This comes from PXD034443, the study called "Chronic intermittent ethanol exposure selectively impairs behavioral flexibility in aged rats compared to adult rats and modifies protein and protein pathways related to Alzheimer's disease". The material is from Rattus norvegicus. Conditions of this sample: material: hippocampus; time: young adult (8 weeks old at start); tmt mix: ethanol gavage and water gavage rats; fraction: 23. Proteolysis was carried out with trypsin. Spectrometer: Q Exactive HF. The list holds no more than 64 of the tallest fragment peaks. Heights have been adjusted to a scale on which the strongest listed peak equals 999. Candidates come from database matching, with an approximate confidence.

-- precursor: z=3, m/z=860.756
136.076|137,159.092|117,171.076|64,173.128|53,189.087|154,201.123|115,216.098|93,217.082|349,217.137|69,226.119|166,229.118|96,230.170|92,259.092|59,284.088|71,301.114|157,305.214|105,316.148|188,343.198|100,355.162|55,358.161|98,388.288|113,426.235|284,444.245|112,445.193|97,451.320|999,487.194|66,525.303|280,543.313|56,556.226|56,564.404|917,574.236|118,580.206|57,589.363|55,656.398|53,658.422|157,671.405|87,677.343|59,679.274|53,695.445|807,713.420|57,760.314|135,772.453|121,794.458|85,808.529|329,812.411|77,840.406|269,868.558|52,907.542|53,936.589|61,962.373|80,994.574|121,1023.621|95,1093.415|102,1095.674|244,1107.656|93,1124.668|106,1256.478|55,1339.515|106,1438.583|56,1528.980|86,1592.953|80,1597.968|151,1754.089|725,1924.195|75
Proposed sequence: SEVEEWSDMYTVTSQLMLK[+304.2071]
Estimated confidence: 0.99
Next best: none in contention
Mods: a TMTpro tag on K19 | Calculated monoisotopic mass: 2579.2460 Da | Explained intensity: 56% | Cleavages seen: 15 of 18 | Taxon: Rattus norvegicus | Precursor neutral mass: 2579.246 Da
Peaks accounted for:
Imm-Y 136.076
Imm-W 159.092
int(TV-CO) 173.128
a2+ 189.087
int(TV) 201.123
int(SQ) 216.098
b2+ 217.082
int(EV) 229.118
int(EE) 259.092
cleaved tag 305.214
b3+ 316.148
int(EVE) 358.161
b4+ 445.193
y1+ 451.320
b5-H2O+ 556.226
y2+ 564.404
b5+ 574.236
y3+ 695.445
b6+ 760.314
y4+ 808.529
y5+ 936.589
b8+ 962.373
y6+ 1023.621
b9+ 1093.415
y7+ 1124.668
b10+ 1256.478
b11-H2O+ 1339.515
b12-H2O+ 1438.583